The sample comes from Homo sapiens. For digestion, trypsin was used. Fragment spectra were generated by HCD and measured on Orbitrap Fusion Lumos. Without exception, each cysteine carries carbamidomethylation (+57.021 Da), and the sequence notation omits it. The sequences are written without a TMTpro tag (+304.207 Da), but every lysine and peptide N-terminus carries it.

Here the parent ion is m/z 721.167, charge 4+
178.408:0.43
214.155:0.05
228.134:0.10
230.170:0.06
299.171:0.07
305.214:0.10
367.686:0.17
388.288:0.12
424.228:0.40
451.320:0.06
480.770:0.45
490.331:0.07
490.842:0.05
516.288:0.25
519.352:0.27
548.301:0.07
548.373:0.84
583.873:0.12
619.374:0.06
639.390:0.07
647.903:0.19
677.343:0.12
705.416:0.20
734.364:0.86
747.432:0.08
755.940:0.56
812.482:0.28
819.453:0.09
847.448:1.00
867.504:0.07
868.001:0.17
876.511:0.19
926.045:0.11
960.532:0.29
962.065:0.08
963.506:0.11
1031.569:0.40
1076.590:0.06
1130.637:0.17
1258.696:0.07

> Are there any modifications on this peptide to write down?
No reportable modification.

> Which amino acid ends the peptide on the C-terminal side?
K, lysine.

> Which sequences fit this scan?
#1 DAGEGLLAVQITDQEGKPK (confidence 0.99)

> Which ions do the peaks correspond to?
228.134  VQ internal
299.171  AVQ internal
305.214  intact tag
451.320  y1
490.331  GK internal
490.842  y3 2+
519.352  y4 2+
548.301  b3
548.373  y2
583.873  y5 2+
619.374  EGK internal
639.390  y6-NH3 2+
647.903  y6 2+
677.343  b4
705.416  y7 2+
734.364  b5
747.432  y8-NH3 2+
755.940  y8 2+
812.482  y9 2+
819.453  a6
847.448  b6
867.504  y10-H2O 2+
868.001  y10-NH3 2+
876.511  y10 2+
926.045  y11 2+
960.532  b7
1031.569  b8
1130.637  b9
1258.696  b10

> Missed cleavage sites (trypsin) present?
Missed sites: 0.

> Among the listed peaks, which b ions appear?
b3, b4, b5, b6, b7, b8, b9 and b10.